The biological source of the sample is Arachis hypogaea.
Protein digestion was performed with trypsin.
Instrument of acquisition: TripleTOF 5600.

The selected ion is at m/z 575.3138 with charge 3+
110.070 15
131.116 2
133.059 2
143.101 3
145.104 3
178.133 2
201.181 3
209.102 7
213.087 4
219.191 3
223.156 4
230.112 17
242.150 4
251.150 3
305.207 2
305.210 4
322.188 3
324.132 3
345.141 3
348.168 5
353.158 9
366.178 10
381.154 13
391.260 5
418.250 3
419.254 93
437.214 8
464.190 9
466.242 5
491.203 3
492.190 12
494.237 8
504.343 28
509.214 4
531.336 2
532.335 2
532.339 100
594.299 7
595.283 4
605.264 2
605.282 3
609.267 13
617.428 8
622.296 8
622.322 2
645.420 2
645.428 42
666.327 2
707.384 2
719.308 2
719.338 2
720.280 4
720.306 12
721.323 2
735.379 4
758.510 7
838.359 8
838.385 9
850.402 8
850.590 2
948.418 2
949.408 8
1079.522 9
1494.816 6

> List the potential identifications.
[iTRAQ8plex]-NLILQGDAHIDPN
Probability correct: 99%

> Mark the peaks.
110.070 = imm(H); 133.059 = y1+; 209.102 = internal AH; 213.087 = y2-NH3+; 223.156 = internal HI-CO; 230.112 = y2+; 242.150 = internal LQ; 251.150 = internal HI; 305.210 = whole tag; 322.188 = internal AHI; 345.141 = y3+; 366.178 = internal HID; 381.154 = internal GDAH; 391.260 = a1+; 419.254 = b1+; 437.214 = internal DAHI; 504.343 = a2+; 532.339 = b2+; 595.283 = y5+; 617.428 = a3+; 645.420 = b3+; 666.327 = y6+; 758.510 = b4+; 838.359 = y8+; 948.418 = y9-H2O+; 949.408 = y9-NH3+; 1079.522 = y10+; 1494.816 = b11+

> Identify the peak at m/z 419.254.
The ion observed at m/z 419.254 is b1+. It represents the first residue (N), charge 1+.

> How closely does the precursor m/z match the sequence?
Expected m/z 575.3142; deviation -0.7 ppm.